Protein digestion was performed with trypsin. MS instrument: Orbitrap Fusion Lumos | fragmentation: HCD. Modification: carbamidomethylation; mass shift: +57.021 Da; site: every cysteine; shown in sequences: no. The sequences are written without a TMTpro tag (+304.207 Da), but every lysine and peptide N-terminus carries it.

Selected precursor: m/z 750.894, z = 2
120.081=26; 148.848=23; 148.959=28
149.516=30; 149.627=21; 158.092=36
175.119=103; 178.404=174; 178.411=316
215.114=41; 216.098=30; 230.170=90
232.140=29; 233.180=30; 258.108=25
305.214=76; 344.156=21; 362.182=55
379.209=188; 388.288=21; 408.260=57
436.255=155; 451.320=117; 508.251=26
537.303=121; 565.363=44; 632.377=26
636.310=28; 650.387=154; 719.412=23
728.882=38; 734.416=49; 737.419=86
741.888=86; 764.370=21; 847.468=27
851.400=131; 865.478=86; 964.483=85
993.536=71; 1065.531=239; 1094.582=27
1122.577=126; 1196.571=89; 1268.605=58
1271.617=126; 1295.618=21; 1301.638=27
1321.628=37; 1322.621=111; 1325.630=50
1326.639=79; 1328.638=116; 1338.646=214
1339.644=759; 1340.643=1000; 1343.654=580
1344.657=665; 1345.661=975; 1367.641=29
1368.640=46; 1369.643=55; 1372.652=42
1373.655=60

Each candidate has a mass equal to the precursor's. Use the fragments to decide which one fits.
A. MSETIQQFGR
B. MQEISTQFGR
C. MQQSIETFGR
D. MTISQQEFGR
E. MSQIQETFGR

D
b and y ions matched: 6 for A, 6 for B, 6 for C, 16 for D and 6 for E.

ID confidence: 99%
Peak identities:
ion	m/z
y1 +R	175.119
y2 +G	232.140
y3 +F	379.209
y4 +E	508.251
y5 +Q	636.310
y6 +Q	764.370
y7 +S	851.400
y8 +I	964.483
y9 +T	1065.531
b1 +M	436.255
b2 +T	537.303
b3 +I	650.387
b4 +S	737.419
b5 +Q	865.478
b6 +Q	993.536
b7 +E	1122.577
y1-NH3	158.092
y2-NH3	215.114
y3-NH3	362.182
b3-H2O	632.377
b4-H2O	719.412
b5-H2O	847.468
a1	408.260
a7	1094.582
p-H2O^2	741.888
int SQQ	344.156
immonium F	120.081
intact tag	305.214